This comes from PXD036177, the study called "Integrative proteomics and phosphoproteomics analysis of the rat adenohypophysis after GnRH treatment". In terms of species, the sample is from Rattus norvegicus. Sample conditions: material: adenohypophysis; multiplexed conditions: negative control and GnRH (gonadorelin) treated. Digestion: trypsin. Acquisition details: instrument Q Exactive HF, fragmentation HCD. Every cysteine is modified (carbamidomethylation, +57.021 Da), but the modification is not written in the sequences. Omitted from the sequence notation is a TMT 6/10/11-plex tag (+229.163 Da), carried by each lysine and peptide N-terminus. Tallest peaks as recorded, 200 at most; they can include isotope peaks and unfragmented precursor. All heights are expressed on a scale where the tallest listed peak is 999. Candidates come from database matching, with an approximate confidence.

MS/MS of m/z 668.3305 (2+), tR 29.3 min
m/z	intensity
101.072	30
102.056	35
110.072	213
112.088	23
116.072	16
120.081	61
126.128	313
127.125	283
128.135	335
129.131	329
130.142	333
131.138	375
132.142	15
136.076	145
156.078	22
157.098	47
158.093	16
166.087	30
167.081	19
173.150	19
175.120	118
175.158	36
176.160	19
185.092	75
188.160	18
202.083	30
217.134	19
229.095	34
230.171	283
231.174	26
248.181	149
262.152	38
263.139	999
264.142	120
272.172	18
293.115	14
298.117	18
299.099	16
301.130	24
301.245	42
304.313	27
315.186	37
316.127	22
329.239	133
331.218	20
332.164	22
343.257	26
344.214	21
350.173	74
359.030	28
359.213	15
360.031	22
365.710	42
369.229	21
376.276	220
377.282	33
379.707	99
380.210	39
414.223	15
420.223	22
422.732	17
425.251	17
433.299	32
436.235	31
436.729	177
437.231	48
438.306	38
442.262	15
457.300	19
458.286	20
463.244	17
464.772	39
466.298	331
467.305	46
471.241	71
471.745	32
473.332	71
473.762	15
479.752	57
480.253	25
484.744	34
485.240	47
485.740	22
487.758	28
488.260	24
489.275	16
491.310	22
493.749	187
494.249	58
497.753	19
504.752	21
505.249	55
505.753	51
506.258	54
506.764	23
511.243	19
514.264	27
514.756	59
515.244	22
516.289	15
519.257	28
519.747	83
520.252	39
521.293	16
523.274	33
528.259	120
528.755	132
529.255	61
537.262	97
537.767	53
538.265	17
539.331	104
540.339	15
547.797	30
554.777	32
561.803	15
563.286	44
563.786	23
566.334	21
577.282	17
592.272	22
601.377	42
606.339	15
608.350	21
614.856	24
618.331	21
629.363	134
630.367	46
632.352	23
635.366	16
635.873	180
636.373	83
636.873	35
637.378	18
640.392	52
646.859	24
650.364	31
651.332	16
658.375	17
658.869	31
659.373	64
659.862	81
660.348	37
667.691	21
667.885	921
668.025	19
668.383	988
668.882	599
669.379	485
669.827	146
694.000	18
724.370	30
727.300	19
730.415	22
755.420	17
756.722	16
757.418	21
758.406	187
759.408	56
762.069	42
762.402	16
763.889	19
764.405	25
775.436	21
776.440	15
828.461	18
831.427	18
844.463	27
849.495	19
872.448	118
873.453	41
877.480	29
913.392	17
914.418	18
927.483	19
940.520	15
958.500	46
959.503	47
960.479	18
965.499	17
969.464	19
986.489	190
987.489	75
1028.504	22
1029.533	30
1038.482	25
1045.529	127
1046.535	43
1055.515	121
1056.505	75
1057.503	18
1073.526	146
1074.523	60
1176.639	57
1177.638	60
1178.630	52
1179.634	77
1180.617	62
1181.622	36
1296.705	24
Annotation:
263.139,y2
131.138,reporter
128.135,reporter
130.142,reporter
466.298,b2
129.131,reporter
126.128,reporter
230.171,tag ion
127.125,reporter
110.072,H immonium
986.489,b6
493.749,b6^2
758.406,b4
436.729,b5^2
1073.526,b7
136.076,Y immonium
629.363,b3
329.239,b1
528.755,b7-NH3^2
1045.529,a7
1055.515,b7-H2O
528.259,b7-H2O^2
264.142,y2 13C
872.448,b5
379.707,b4^2
537.262,b7^2
987.489,b6 13C
185.092,int. SP
1056.505,b7-NH3
350.173,y3
120.081,F immonium
529.255,b7-NH3^2 13C
1074.523,b7 13C
494.249,b6^2 13C
759.408,b4 13C
537.767,b7^2 13C
437.231,b5^2 13C
959.503,a6 13C
157.098,int. SP-CO
485.240,b6-NH3^2
958.500,a6
467.305,b2 13C
630.367,b3 13C
1046.535,a7 13C
301.245,a1
873.453,b5 13C
380.210,b4^2 13C
438.306,a2
102.056,E immonium
484.744,b6-H2O^2
229.095,int. NN
166.087,y1
202.083,int. NS
231.174,tag ion 13C
301.130,int. HY
485.740,b6-NH3^2 13C
316.127,int. NNS
730.415,a4
332.164,y3-H2O
167.081,int. SP-H2O
969.464,b6-NH3
298.117,int. NNS-H2O
1057.503,b7-NH3 13C
577.282,b8-NH3^2
538.265,b7^2 13C2
132.142,reporter 13C
293.115,int. YE
Matches:
  VHYENNSPF, probability 99%
Molecular formula: C58[13C]4H87N14[15N]O18
Calculated mass: 1334.6458 Da
Error: +0.5 ppm
Intensity explained: 51%
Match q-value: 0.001
From protein: Dolichyl-diphosphooligosaccharide--protein glycosyltransferase subunit 1 (Rpn1, P07153)
Taxon: Rattus norvegicus
Cleavage: one end was not made by the enzyme